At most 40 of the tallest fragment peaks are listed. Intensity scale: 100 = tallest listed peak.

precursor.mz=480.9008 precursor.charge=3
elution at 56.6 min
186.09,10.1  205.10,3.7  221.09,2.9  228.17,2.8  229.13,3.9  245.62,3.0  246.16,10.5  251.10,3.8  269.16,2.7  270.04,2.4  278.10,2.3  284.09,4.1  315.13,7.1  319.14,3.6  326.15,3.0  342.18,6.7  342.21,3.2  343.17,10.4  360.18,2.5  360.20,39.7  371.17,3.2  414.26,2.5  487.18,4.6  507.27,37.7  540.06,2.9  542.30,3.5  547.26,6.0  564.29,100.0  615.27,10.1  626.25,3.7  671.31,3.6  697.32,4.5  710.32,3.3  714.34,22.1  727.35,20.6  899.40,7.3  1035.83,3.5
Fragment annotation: 246.16: y(2); 360.20: y(3); 507.27: y(4); 564.29: y(5); 727.35: y(6); 899.40: y(8); 671.31: y(12)(2+); 228.17: b(2); 342.21: b(3); 542.30: b(5); 714.34: b(7); 229.13: y(2)-NH3; 343.17: y(3)-NH3; 245.62: y(4)-NH3(2+); 547.26: y(5)-NH3; 710.32: y(6)-NH3; 697.32: b(7)-NH3; 186.09: int(NA); 205.10: int(GF); 221.09: int(YG); 315.13: int(NAE); 319.14: int(GFN)
Peptide call: VKNAEGDYGFNAR (0.99)
Modified residues: none
Precursor mass error: +0.9 ppm
Bond coverage: 9 of 12
Species: Chlorobaculum tepidum
Measured neutral mass: 1439.681 Da
Order not shown by the fragments: A4-E5, G6-D7, A12-R13

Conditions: The biological material was derived from Chlorobaculum tepidum TLS. Conditions of this sample: material: whole cell lysate; time: 40 hours post incubation. Protein cleavage by trypsin. Fragmented using HCD.